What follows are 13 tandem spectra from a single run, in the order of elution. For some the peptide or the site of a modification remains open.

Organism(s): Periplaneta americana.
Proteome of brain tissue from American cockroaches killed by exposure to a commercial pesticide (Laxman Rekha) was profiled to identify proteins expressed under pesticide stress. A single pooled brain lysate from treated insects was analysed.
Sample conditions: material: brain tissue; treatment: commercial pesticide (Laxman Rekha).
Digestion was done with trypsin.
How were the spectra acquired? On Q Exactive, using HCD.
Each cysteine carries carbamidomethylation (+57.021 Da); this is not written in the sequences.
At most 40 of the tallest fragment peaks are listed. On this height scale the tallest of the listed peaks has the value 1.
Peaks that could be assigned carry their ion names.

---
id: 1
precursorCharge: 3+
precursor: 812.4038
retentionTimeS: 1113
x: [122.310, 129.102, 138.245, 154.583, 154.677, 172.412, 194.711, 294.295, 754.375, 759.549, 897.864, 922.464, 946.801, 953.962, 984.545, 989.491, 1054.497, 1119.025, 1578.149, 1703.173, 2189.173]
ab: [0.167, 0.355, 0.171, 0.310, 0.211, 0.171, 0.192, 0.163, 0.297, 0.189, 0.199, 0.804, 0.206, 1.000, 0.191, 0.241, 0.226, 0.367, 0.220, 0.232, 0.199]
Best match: no peptide assigned

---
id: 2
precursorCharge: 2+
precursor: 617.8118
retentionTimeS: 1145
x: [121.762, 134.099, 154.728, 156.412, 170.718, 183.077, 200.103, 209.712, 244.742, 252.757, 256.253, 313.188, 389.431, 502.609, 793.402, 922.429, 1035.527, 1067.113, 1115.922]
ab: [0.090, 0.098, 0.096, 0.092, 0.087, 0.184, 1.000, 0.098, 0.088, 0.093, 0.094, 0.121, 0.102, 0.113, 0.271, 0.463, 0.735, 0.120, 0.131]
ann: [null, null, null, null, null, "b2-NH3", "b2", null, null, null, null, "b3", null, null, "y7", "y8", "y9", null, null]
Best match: AQLESDLETTK
Confidence: 90%
Modifications: none; Bonds covered: 3 of 10

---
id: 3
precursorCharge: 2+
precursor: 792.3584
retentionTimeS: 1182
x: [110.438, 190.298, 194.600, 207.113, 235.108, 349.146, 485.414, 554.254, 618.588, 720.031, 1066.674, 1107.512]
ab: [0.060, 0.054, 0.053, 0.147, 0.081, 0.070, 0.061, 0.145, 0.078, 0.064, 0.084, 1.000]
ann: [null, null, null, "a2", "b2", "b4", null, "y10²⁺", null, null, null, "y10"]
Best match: SFGGQPGAEEASQYR
Confidence: 60%

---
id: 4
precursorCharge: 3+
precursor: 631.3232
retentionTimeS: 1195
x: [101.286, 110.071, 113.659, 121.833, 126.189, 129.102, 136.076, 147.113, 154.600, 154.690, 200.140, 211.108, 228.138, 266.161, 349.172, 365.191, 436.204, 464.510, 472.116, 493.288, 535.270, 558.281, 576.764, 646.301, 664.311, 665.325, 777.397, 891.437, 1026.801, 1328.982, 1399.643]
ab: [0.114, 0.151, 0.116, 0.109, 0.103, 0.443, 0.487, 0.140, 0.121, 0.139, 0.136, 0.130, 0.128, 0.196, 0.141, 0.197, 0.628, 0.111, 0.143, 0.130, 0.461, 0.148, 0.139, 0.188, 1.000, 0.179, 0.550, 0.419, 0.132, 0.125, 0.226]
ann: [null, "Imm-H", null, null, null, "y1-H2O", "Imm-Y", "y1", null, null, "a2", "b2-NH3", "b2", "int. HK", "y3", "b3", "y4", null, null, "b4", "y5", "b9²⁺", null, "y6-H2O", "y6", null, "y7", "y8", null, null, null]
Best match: LNHKPFTYNIEVSSDK
Confidence: 99%
Modifications: none; Bonds covered: 10 of 15

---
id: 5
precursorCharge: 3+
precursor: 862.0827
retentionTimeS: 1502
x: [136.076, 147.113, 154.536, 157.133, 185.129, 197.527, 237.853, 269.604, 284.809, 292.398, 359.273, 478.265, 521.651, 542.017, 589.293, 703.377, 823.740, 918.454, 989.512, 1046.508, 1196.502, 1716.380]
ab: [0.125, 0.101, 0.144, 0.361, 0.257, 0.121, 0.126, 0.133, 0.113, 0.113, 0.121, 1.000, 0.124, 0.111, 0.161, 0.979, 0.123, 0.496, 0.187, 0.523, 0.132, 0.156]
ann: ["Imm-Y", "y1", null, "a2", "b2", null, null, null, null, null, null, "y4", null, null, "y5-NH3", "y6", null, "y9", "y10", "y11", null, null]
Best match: ALEYIAAHPEENEAGAGSAPQPAYK
Confidence: 90%
Modifications: none; Bonds covered: 7 of 24

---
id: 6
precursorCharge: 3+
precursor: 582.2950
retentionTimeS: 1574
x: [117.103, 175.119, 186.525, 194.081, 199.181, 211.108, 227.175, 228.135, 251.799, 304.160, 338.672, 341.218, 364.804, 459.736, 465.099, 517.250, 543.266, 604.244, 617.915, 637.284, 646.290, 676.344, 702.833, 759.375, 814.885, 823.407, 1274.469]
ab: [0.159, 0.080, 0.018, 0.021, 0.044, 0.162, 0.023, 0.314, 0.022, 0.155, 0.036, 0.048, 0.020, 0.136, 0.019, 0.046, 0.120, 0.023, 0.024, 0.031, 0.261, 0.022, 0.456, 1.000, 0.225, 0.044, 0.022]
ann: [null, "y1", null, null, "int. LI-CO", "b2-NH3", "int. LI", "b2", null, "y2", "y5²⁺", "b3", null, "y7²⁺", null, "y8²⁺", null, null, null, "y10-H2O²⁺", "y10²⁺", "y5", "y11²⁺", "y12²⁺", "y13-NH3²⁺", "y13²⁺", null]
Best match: VQLIEEDLERSEER
Confidence: 99%
Modifications: none; Bonds covered: 9 of 13

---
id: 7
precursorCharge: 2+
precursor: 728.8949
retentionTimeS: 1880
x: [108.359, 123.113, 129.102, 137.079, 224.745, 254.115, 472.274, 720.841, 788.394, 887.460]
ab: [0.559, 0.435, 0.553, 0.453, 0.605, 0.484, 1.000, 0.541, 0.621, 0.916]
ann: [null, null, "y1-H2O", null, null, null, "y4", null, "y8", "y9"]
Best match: SGGVAVVVGMGAPEVK
Confidence: 60%

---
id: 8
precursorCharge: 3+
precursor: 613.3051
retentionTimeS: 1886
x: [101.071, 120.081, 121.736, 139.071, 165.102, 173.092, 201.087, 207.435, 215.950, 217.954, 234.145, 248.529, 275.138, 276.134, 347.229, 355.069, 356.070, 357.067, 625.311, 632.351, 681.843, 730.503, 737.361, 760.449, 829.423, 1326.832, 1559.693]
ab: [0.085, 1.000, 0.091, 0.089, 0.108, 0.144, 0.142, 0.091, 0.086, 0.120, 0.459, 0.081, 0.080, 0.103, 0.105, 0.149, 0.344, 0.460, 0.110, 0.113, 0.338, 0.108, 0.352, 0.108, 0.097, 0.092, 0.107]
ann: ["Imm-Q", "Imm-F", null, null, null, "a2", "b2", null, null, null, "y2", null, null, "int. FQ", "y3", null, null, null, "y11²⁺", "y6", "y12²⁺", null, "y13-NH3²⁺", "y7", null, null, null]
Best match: EAFQLMDQDKDGIISK
Confidence: 90%
Modifications: none; Bonds covered: 7 of 15

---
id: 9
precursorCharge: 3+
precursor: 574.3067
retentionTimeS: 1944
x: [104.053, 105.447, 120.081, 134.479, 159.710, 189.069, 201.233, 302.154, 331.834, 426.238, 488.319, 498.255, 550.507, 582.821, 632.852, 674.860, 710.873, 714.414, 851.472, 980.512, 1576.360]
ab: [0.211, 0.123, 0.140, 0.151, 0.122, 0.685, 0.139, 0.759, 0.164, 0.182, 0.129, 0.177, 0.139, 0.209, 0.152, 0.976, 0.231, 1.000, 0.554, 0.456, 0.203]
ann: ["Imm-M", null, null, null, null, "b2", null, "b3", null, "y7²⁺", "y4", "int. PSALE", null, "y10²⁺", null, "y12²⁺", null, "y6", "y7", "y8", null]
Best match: MGLAPSALEHPETVLR
Confidence: 99%
Modifications: none; Bonds covered: 8 of 15

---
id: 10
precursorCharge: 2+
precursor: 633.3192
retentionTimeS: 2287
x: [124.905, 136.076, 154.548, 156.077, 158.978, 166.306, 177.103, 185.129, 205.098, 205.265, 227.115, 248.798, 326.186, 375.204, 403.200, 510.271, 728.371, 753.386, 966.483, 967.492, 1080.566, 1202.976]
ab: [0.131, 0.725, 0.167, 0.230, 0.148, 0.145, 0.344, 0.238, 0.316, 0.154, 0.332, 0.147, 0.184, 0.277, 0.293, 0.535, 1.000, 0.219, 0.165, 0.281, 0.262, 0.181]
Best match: unidentified

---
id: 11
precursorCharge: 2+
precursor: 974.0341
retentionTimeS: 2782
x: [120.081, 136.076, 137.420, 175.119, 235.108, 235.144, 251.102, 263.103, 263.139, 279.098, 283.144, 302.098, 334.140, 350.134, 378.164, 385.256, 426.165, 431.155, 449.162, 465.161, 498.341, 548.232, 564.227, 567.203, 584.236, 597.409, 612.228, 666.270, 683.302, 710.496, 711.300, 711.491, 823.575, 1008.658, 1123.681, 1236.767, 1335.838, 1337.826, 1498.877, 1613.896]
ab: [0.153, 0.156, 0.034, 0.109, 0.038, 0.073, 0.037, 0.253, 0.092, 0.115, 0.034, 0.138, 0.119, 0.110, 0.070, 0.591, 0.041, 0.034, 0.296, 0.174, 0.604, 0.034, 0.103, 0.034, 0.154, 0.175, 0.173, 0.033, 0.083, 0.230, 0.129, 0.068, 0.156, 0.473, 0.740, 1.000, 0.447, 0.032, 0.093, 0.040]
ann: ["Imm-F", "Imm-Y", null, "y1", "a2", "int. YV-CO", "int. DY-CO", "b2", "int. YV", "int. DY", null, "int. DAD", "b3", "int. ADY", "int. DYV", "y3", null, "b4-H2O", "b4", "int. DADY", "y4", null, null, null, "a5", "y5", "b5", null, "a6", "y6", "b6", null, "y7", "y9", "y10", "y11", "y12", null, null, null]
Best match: FDADYVIDGQILVLPIR
Confidence: 99%
Modifications: none; Bonds covered: 13 of 16

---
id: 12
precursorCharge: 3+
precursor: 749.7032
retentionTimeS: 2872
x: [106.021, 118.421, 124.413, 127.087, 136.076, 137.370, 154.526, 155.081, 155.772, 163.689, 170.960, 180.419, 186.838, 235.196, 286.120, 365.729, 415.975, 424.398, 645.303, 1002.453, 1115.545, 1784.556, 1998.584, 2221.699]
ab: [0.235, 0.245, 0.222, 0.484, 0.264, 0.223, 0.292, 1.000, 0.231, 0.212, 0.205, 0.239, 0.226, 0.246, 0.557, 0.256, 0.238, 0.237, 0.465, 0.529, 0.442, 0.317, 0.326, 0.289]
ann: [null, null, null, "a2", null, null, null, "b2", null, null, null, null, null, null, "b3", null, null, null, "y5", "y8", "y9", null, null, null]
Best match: GPMLLQDVMFLDELAHFDR
Confidence: 90%
Modifications: none; Bonds covered: 5 of 18

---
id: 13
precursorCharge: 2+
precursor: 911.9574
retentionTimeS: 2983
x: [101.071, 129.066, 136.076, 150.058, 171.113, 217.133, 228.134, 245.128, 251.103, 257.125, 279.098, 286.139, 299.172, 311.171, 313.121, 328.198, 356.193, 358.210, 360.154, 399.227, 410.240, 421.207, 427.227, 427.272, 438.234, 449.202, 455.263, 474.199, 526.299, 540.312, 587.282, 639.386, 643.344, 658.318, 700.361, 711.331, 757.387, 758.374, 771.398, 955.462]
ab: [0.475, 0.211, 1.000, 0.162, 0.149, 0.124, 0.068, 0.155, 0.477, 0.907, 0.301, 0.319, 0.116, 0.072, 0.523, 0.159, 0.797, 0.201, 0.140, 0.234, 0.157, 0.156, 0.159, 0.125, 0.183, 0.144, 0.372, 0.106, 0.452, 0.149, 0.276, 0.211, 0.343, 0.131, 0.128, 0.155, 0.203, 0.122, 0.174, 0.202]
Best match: unidentified